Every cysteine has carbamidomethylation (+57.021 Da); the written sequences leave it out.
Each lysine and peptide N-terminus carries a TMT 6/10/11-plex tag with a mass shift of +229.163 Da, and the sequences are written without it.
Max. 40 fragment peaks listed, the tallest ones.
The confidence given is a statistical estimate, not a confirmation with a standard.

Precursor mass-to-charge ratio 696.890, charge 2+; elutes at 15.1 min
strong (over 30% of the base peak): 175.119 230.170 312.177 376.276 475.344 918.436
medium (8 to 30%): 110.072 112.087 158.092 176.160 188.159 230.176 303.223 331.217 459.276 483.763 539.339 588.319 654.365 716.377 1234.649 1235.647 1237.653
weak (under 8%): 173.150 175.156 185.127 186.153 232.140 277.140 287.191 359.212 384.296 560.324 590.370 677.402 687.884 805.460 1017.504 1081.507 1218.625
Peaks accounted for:
intact tag: 230.17
a1: 303.22
b1: 331.22
y1: 376.28
b2: 459.28
y2: 475.34
a3: 560.32
b3: 588.32
y3: 590.37
y4: 677.40
prec-18^2: 687.88
b4: 716.38
y5: 805.46
b6: 918.44
b7: 1017.50
Proposed peptides:
1) TQEQSDVK - very strong, 99%
Elemental formula: C53[13C]8H103N13[15N]2O21
Intensity explained: 53%
From protein: Zinc transporter ZIP10 (SLC39A10, Q9ULF5)
Protein positions: 220-227
Organism: Homo sapiens
Measured neutral mass: 1391.765 Da
Order taken from the database: none

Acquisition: The sample was sourced from Homo sapiens. Digestion: trypsin. Spectra from Q Exactive HF, fragmentation method HCD.